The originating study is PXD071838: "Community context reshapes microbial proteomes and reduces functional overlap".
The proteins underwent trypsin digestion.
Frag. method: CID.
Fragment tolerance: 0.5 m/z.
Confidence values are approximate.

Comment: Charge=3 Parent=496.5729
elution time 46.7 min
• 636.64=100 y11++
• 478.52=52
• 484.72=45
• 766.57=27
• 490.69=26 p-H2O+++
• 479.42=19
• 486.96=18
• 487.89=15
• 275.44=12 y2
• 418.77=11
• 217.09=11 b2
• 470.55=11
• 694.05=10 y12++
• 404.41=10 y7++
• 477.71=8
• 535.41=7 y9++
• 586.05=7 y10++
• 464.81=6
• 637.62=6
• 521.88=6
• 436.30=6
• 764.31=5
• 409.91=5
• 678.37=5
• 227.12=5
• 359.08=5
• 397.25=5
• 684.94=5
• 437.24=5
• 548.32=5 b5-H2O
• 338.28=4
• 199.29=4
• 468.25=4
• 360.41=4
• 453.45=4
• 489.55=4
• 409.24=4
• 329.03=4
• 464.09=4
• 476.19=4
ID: TDTTFDVNFGDKK
Assignment confidence: 95%
Modifications: none | Explained intensity: 37% | Cleavages seen: 6 of 12 | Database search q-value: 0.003 | Organism: Butyrivibrio fibrisolvens | Precursor neutral mass: 1486.697 Da | Residues whose order the peaks leave open: F5-D6, V7-D11